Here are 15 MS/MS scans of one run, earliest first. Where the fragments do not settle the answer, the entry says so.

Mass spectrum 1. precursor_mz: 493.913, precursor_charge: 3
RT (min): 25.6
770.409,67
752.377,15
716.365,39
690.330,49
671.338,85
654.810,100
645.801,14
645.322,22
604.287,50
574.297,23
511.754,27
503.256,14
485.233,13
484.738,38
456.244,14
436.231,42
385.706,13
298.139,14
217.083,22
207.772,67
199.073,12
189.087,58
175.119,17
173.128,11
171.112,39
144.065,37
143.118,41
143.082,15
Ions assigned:
y1+ +R	175.119
y9++	511.754
y11++ +GQ	604.287
y12++ +T	654.810
y13++ +A	690.330
b2+ +VA	171.112
b7+	645.322
y12-H2O++	645.801
a2+	143.118
Best candidate: VATGQSTTASDRER isolated at M+1, good
PTMs: none
Elemental formula: C57H99N21O25
Protein match: Lysyl tRNA synthetase-like protein (RAM_15770, A0A9R0NVX0)
Order not fixed by the main ion series: G4-Q5, S6-T7, T8-E13

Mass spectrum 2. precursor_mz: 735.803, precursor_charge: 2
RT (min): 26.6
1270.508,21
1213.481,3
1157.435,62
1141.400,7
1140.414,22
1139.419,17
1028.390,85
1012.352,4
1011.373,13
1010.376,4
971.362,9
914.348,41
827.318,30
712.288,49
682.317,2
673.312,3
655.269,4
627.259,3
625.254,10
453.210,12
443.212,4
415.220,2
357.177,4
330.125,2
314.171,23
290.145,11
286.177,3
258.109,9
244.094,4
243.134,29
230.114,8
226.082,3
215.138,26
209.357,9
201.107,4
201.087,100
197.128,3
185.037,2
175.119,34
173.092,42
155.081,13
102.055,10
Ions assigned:
y1+ +R	175.119
y2+ +D	290.145
y3+ +Y	453.210
y4+ +D(cam)	625.254
y5+ +S	712.288
y6+ +D	827.318
y7+ +S	914.348
y8+ +N	1028.390
y9+ +E	1157.435
y10+ +I	1270.508
b2+ +AE	201.087
b3+ +I	314.171
b4+ +E	443.212
y8-H2O+	1010.376
y8-NH3+	1011.373
y9-H2O+	1139.419
y9-NH3+	1140.414
b6-NH3+	627.259
a2+	173.092
a3+	286.177
a4+	415.220
internal-EI-CO	215.138
internal-EN-H2O	226.082
internal-EI	243.134
internal-EN	244.094
internal-IEN	357.177
E immonium	102.055
Best candidate: AEIENSDSD(cam)YDR, fair

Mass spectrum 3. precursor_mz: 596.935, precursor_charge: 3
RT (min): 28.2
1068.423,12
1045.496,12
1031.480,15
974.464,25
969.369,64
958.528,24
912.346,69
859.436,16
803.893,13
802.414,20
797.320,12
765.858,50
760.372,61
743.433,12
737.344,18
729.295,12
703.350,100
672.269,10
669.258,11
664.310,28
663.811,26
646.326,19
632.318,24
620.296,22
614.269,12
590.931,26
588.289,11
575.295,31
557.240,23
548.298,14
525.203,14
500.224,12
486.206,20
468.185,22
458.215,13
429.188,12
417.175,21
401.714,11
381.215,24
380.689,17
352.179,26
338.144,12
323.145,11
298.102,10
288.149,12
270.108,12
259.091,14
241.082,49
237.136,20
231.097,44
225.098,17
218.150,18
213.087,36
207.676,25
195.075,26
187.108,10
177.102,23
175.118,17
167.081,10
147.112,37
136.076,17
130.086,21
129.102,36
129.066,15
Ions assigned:
y1+ +K	147.112
y2+ +A	218.150
y3+ +Y	381.215
y4+ +H(cam)	575.295
y4++	288.149
y5+ +G	632.318
y6+ +A	703.350
y6++	352.179
y7+ +G	760.372
y7++	380.689
y8+ +V	859.436
y9+ +D	974.464
y10+ +G	1031.480
y12++ +HA	620.296
y13++ +S	663.811
y14++ +F	737.344
y15++ +G	765.858
b2+ +EE	259.091
y1-H2O+	129.102
y1-NH3+	130.086
b2-H2O+	241.082
b3-H2O+	298.102
b6-H2O+	669.258
b8-H2O+	797.320
b9-H2O+	912.346
b11-H2O+	1068.423
a2+	231.097
p-H2O+++	590.931
internal-AG	129.066
internal-SH	225.098
internal-AGH(cam)	323.145
internal-H(cam)YA	429.188
internal-AGH(cam)Y	486.206
Y immonium	136.076
y13++ M+1	664.310
Best candidate: EEGFSHAGDVGAGH(cam)YAK, speculative; or EEGFSHAGD(cam)VGAGHYAK, speculative; or EEGFSH(cam)AGDVGAGHYAK, speculative
The doubt is over which residue is modified.

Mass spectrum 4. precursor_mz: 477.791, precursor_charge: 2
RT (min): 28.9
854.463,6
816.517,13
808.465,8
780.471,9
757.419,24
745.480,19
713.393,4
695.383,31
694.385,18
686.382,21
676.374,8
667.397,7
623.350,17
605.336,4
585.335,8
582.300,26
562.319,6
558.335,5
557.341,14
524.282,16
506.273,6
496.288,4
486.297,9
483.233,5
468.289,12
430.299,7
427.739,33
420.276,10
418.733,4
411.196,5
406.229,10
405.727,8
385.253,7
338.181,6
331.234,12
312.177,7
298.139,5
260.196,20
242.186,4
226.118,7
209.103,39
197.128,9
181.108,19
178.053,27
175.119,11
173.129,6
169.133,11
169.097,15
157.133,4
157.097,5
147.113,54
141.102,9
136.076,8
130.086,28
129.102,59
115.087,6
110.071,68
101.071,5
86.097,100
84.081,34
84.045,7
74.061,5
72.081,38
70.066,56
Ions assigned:
y1+ +K	147.113
y2+ +L	260.196
y3+ +A	331.234
y4+ +V	430.299
y7+ +TTI	745.480
y8+ +A	816.517
b2+ +HA	209.103
b4+ +TT	411.196
b5+ +I	524.282
b6+ +V	623.350
b6++	312.177
b7+ +A	694.385
y1-H2O+	129.102
y1-NH3+	130.086
y2-H2O+	242.186
b5-H2O+	506.273
b6-H2O+	605.336
b7-H2O+	676.374
a2+	181.108
a5+	496.288
p-H2O++	468.289
V immonium	72.081
T immonium	74.061
K-NH3 immonium	84.081
L/I immonium	86.097
H immonium	110.071
b7+ M+1	695.383
Best candidate: HATTIVALK isolated at M+1, good
PTMs: none
Elemental formula: C43H76N12O12
Protein match: Iron ABC transporter ATPase (RAM_33510, A0A9R0P2R4)
Order not fixed by the main ion series: none

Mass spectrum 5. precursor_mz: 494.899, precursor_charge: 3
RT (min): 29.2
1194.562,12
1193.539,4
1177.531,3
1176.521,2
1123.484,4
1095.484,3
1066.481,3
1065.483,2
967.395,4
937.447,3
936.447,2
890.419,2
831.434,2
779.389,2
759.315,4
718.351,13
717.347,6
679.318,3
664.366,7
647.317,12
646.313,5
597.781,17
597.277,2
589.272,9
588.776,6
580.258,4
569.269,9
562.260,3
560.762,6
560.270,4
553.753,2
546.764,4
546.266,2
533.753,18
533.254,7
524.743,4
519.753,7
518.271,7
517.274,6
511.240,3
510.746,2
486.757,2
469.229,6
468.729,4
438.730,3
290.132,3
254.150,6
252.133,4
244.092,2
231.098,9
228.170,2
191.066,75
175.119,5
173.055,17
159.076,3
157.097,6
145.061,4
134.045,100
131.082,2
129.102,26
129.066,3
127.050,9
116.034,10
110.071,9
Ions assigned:
y1+ +D	134.045
y2+ +G	191.066
y3+ +V	290.132
b2+ +VK	228.170
b8+	936.447
b8++	468.729
b9+ +E	1065.483
b9++	533.254
b11+ +AG	1193.539
b11++	597.277
y1-H2O+	116.034
y2-H2O+	173.055
b9-NH3++	524.743
b11-NH3+	1176.521
internal-AG	129.066
internal-GV-CO	129.102
internal-GV	157.097
internal-EN	244.092
H immonium	110.071
Best candidate: VKVHDENNEAGVGD, fair

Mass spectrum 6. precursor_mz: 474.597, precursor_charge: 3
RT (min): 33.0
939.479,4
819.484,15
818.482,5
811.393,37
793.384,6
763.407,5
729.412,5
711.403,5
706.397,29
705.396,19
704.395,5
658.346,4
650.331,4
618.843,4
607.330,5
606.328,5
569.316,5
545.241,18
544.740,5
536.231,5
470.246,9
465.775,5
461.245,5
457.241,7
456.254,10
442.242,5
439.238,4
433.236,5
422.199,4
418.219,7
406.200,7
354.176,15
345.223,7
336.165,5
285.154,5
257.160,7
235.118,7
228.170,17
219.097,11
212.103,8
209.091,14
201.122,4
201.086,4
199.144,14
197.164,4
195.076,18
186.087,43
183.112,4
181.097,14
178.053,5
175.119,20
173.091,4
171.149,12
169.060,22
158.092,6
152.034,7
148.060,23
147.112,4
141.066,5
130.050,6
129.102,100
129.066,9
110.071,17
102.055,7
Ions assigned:
y2++ +HT	129.066
y3+ +P	354.176
y8+	811.393
y8++	406.200
y9+ +K	939.479
y9++	470.246
y11++ +VV	569.316
y12++ +V	618.843
b2+ +GQ	186.087
b3+ +V	285.154
y1-H2O+	102.055
y3-H2O+	336.165
y8-H2O+	793.384
y9-H2O++	461.245
b2-NH3+	169.060
a2+	158.092
a3+	257.160
H immonium	110.071
Best candidate: GQVVVKPGTTTPHT, good
PTMs: none
Elemental formula: C62H104N18O20
Protein match: Elongation factor Tu (tuf, A0A9R0NR97)
Order not fixed by the main ion series: G1-Q2, P7-T11, H13-T14

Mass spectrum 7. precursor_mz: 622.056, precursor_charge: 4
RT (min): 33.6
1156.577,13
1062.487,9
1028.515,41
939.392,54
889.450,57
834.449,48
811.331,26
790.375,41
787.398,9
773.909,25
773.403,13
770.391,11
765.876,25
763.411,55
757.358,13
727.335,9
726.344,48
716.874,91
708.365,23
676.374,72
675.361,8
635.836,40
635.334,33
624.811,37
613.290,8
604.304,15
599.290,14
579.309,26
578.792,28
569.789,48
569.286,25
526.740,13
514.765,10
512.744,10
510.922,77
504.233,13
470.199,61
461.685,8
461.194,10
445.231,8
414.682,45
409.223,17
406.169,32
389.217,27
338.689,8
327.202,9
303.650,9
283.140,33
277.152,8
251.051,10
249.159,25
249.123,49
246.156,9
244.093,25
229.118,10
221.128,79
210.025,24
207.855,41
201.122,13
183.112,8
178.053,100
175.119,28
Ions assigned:
y1+ +R	175.119
y2+ +A	246.156
y3+ +Y	409.223
y6+ +PGI	676.374
y6++	338.689
y7+ +S	763.411
y8+ +A	834.449
y10+ +GH	1028.515
y10++	514.765
y11+ +Q	1156.577
y11++	578.792
y12++ +I	635.334
y13++ +Y	716.874
y14++ +I	773.403
b9+	811.331
b9++	406.169
b10+ +Q	939.392
b10++	470.199
b11++ +I	526.740
b15++	757.358
y11-H2O++	569.789
y13-NH3++	708.365
b3-H2O+	283.140
b10-H2O++	461.194
b10-NH3++	461.685
internal-DQ	244.093
internal-IY-CO	249.159
internal-IY	277.152
y12++ M+1	635.836
y14++ M+1	773.909
Best candidate: GKDHSGGGDQIYIQGHASPGIYAR isolated at M+1, firm
PTMs: none
Elemental formula: C107H162N34O35
Protein match: Pyruvate dehydrogenase E1 component (aceE, A0A9R0NTZ8)
Order not fixed by the main ion series: G1-D9, P19-I21

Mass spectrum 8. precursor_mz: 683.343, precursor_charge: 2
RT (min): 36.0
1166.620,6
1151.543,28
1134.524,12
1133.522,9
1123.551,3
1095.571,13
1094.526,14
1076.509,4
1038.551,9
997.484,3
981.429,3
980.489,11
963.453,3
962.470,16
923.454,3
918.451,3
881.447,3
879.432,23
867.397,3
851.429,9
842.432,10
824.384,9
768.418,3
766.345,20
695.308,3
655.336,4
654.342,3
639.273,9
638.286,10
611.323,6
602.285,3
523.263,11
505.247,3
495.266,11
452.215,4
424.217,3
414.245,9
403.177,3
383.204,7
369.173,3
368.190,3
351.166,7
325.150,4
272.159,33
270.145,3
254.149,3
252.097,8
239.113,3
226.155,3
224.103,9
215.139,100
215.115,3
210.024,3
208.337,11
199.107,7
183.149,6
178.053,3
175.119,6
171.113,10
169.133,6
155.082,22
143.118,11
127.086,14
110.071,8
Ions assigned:
y2+ +PV	215.139
y3+ +G	272.159
b2+ +GL	171.113
b5+ +NTH	523.263
b6+ +D	638.286
b7+ +G	695.308
b8+ +A	766.345
b9+ +L	879.432
b10+ +T	980.489
b11+ +N	1094.526
b12+ +G	1151.543
y3-H2O+	254.149
y7-NH3+	654.342
b4-H2O+	368.190
b4-NH3+	369.173
b5-H2O+	505.247
b10-H2O+	962.470
b10-NH3+	963.453
b11-H2O+	1076.509
b12-H2O+	1133.522
b12-NH3+	1134.524
a2+	143.118
a5+	495.266
a12+	1123.551
internal-GP-CO	127.086
internal-GP	155.082
internal-TH	239.113
H immonium	110.071
Best candidate: GLNTHDGALTNGPV, firm
PTMs: none
Elemental formula: C57H92N18O21
Protein match: Alanine dehydrogenase (RAM_40805, A0A9R0P5D0)
Order not fixed by the main ion series: G1-L2, N3-H5, P13-V14

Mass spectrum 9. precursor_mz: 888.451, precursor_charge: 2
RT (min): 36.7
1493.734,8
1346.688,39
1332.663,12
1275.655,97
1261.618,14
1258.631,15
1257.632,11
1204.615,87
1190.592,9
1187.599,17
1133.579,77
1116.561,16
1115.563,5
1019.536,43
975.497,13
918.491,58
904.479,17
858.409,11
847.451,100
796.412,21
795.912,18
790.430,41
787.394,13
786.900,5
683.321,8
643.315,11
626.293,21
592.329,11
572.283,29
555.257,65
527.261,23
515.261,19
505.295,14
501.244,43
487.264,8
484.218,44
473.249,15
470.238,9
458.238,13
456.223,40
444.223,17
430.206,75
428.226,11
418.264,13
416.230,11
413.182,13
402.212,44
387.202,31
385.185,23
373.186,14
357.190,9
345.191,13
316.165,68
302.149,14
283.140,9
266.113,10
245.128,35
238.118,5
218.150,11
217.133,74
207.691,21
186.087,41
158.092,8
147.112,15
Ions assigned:
y1+ +K	147.112
y2+ +A	218.150
y4+ +SL	418.264
y5+ +S	505.295
y6+ +S	592.329
y8+ +PT	790.430
y9+ +G	847.451
y10+ +A	918.491
y11+ +T	1019.536
y12+ +N	1133.579
y13+ +A	1204.615
y14+ +A	1275.655
y15+ +A	1346.688
y17++ +PF	795.912
b2+ +(cam)-AG	186.087
b3+ +P	283.140
b4+ +F	430.206
b5+ +A	501.244
b6+ +A	572.283
b7+ +A	643.315
b9+ +NT	858.409
y12-H2O+	1115.563
y12-NH3+	1116.561
y13-NH3+	1187.599
y14-H2O+	1257.632
y14-NH3+	1258.631
y17-H2O++	786.900
y17-NH3++	787.394
a2+	158.092
a4+	402.212
a5+	473.249
internal-PF-CO	217.133
internal-PF	245.128
internal-GPF	302.149
internal-PFA	316.165
internal-GPFA	373.186
internal-PFAA	387.202
internal-PFAAA	458.238
y17++ M+1	796.412
Best candidate: (cam)-AGPFAAANTAGPTSSSLAK, tentative

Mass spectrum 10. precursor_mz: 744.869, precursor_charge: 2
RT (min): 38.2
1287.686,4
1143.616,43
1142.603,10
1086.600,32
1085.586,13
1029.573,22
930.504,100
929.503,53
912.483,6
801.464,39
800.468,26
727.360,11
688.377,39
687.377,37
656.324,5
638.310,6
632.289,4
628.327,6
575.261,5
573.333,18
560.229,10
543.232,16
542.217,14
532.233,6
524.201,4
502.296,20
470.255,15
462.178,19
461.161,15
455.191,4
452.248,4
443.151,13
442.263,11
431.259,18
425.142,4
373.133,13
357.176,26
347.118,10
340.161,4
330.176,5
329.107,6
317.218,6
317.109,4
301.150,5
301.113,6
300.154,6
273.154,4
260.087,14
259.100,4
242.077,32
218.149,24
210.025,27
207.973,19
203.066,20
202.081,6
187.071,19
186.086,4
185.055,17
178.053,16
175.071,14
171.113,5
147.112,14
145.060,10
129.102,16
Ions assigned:
y1+ +K	147.112
y2+ +A	218.149
y3+ +V	317.218
y4+ +N	431.259
y5+ +A	502.296
y6+ +A	573.333
y7+ +N	687.377
y9+ +EL	929.503
y11+ +GV	1085.586
y12+ +G	1142.603
b2+ +DS	203.066
b3+ +G	260.087
b4+ +S	347.118
b6+ +GG	461.161
b7+ +V	560.229
y1-H2O+	129.102
y9-NH3+	912.483
b2-H2O+	185.055
b3-H2O+	242.077
b4-H2O+	329.107
b6-H2O+	443.151
b7-H2O+	542.217
a2+	175.071
a7+	532.233
internal-SG	145.060
internal-VA	171.113
internal-NA	186.086
internal-GSG	202.081
internal-GSGG	259.100
internal-SGGV	301.150
internal-ELN	357.176
Best candidate: DSGSGGVELNAANVAK, firm
PTMs: none
Elemental formula: C60H101N19O25
Protein match: Phosphate-binding protein (RAM_46195, A0A9R0P7J7)
Order not fixed by the main ion series: D1-S2, E8-L9

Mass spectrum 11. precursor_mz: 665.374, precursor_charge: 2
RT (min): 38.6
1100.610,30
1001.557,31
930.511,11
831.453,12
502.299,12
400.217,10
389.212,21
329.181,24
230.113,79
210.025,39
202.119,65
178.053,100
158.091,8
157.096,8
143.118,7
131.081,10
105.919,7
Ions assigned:
y3+ +NQK	389.212
y4+ +I	502.299
y7+ +DTI	831.453
y8+ +V	930.511
y9+ +A	1001.557
b2+ +(cam)-TA	230.113
b3+ +V	329.181
b4+ +A	400.217
a1+	131.081
a2+	202.119
Best candidate: (cam)-TAVAVDTIINQK, tentative

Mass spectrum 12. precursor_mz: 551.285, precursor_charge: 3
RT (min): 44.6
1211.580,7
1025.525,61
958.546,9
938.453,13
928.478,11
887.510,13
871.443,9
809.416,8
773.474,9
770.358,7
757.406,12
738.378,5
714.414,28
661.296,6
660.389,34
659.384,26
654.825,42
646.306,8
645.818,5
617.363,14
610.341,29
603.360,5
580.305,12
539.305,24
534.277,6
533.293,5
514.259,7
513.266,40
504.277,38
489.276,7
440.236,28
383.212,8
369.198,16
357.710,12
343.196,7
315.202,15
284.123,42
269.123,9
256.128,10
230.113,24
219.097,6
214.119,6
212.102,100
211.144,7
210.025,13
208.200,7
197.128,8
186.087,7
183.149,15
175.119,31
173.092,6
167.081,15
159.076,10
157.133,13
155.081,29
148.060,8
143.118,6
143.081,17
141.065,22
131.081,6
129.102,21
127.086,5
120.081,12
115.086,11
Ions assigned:
y1+ +R	175.119
y3+ +GH	369.198
y4+ +A	440.236
y5+ +V	539.305
y6+ +A	610.341
y7+ +F	757.406
y8+ +N	871.443
y9+ +G	928.478
y10+ +P	1025.525
y10++	513.266
y12+ +GE	1211.580
y13++ +P	654.825
b2+ +GT	159.076
b3+ +A	230.113
b4+ +L	343.196
y13-H2O++	645.818
y13-NH3++	646.306
y15-NH3++	738.378
b2-H2O+	141.065
b3-H2O+	212.102
a2+	131.081
a4+	315.202
internal-PG-CO	127.086
internal-PG	155.081
internal-TA	173.092
internal-LP-CO	183.149
internal-LP	211.144
internal-PGN	269.123
internal-PGE	284.123
F immonium	120.081
Best candidate: GTALPGEPGNFAVAGHR isolated at M+1, firm
PTMs: none
Elemental formula: C72H111N23O22
Protein match: Sortase-like protein (RAM_00195, A0A9R0U4L8)
Order not fixed by the main ion series: G1-T2, G6-E7, G15-H16

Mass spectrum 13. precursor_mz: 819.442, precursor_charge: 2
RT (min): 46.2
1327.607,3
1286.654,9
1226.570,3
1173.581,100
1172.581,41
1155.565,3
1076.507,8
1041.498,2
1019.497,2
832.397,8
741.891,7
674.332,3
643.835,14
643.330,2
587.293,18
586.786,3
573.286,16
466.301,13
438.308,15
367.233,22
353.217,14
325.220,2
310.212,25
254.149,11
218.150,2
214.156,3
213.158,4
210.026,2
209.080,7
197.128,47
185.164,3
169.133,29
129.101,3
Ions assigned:
y2+ +AK	218.150
y5+ +PEE	573.286
y6+ +T	674.332
y8+ +AS	832.397
y12+	1172.581
y12++	586.786
y13++ +L	643.330
b3+ +GVP	254.149
b4+ +V	353.217
b5+ +L	466.301
y12-NH3+	1155.565
a2+	129.101
a4+	325.220
a5+	438.308
internal-PVL	310.212
internal-VLPG	367.233
Best candidate: GVPVLPGSVASTPEEAK, good
PTMs: none
Elemental formula: C72H120N18O25
Protein match: Succinate--CoA ligase [ADP-forming] subunit beta (sucC, A0A9R0NRH5)
Order not fixed by the main ion series: G1-P3, P6-V9, A10-S11, P13-E15, A16-K17

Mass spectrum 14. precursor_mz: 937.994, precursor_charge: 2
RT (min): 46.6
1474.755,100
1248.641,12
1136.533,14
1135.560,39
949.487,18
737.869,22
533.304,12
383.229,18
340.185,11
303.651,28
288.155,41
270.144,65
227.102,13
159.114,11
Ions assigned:
y5+	533.304
y9+	949.487
y11+ +GE	1135.560
y12+ +L	1248.641
y14++ +PE	737.869
b3+ +SVT	288.155
b3-H2O+	270.144
b4-H2O+	383.229
a2+	159.114
internal-PE	227.102
internal-LPE	340.185
Best candidate: SVTLPELGESVTEGTVTR, good
PTMs: none
Elemental formula: C79H135N21O31
Protein match: Dihydrolipoamide acetyltransferase component of pyruvate dehydrogenase complex (RAM_11045, A0A9R0NU52)
Order not fixed by the main ion series: S1-T3, P5-E6, G8-E9, S10-E13, G14-R18

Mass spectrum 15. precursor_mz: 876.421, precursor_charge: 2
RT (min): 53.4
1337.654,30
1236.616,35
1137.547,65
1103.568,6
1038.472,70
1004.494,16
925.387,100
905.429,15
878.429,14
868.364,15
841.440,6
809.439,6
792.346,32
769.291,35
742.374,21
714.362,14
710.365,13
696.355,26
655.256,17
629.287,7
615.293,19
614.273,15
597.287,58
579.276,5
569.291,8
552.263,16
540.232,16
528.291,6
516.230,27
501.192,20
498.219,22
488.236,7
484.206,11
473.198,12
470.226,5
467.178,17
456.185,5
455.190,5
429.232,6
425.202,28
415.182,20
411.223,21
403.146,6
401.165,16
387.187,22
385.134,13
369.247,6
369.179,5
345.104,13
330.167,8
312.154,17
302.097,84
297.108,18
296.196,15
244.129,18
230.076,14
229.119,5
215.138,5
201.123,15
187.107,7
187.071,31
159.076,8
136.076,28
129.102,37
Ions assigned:
y2+ +YD	297.108
y3+ +K	425.202
y4+ +D	540.232
y5+ +D	655.256
y6+ +N	769.291
y7+ +V	868.364
y8+ +G	925.387
y9+ +L	1038.472
y10+ +V	1137.547
y11+ +V	1236.616
y12+ +T	1337.654
b2+ +GE	187.071
b3+ +D	302.097
b4+ +L	415.182
b5+ +T	516.230
b6+ +V	615.293
b7+ +V	714.362
b5-H2O+	498.219
b6-H2O+	597.287
b7-H2O+	696.355
b8-H2O+	809.439
a2+	159.076
a4+	387.187
a5+	488.236
internal-TV	201.123
internal-LT	215.138
internal-DL	229.119
internal-ND	230.076
internal-DK	244.129
internal-DLT-H2O	312.154
internal-DLT	330.167
internal-NDD	345.104
internal-VVLG	369.247
internal-DLTV	429.232
internal-NDDK	473.198
Y immonium	136.076
Best candidate: GEDLTVVLGVNDDKYD, firm
PTMs: none
Elemental formula: C75H118N18O30
Protein match: Glyceraldehyde-3-phosphate dehydrogenase (RAM_14220, A0A9R0NVE4)
Order not fixed by the main ion series: G1-E2, Y15-D16

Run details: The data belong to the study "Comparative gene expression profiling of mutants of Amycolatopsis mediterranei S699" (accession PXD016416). This one is from Amycolatopsis mediterranei S699. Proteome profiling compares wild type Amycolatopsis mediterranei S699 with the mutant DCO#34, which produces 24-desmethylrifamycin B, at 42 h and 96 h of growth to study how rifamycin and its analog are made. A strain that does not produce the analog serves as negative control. Conditions of this sample: material: cells. Proteins were digested with trypsin. Instrument | Q Exactive.